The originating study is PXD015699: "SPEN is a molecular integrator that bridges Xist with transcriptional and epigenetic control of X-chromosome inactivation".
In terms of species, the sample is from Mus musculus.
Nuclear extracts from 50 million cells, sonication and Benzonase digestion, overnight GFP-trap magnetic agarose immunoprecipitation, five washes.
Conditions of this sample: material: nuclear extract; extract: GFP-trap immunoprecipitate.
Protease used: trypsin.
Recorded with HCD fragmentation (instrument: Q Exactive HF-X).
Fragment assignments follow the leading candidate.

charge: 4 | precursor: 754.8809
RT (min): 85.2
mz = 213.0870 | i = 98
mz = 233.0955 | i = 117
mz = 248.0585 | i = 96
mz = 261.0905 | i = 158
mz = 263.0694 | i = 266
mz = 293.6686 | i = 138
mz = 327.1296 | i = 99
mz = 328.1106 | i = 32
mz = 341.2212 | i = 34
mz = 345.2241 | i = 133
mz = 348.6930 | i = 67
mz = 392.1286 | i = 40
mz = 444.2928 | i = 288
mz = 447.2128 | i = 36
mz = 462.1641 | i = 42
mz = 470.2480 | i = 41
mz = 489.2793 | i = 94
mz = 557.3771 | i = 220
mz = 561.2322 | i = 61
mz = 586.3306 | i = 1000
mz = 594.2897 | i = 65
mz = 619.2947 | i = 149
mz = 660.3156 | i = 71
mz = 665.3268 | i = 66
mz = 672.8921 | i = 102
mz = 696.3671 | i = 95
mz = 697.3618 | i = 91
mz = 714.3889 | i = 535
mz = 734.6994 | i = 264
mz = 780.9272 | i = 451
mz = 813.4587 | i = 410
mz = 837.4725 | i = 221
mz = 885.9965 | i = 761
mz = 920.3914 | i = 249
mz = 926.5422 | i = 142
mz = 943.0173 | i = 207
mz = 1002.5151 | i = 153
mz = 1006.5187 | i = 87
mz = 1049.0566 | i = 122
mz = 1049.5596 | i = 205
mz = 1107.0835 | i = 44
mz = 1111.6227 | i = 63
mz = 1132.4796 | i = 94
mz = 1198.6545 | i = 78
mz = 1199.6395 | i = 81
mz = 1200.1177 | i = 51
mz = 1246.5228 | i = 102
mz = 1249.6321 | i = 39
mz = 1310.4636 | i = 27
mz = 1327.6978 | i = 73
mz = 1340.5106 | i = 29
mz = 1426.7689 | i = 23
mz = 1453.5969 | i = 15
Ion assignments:
586.3306  y10-NH3++
885.9965  y15++
780.9272  y13++
444.2928  y4+
920.3914  b7+
837.4725  y14++
557.3771  y5+
943.0173  y16++
1049.5596  y18++ M+1
261.0905  b2+
619.2947  b5+
345.2241  y3+
1049.0566  y18++
233.0955  a2+
672.8921  y11++
1246.5228  b10+
327.1296  internal PDN
213.0870  internal DP
1132.4796  b9+
392.1286  b3+
Best hit: MEMKVWDPDNPLTDRQIDQFLVVAR
Posterior probability: 99%
Modified residues: none; Mass error: -0.1 ppm; Bond coverage: 12 of 24; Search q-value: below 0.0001; Organism: Mus musculus; Precursor neutral mass: 3015.494 Da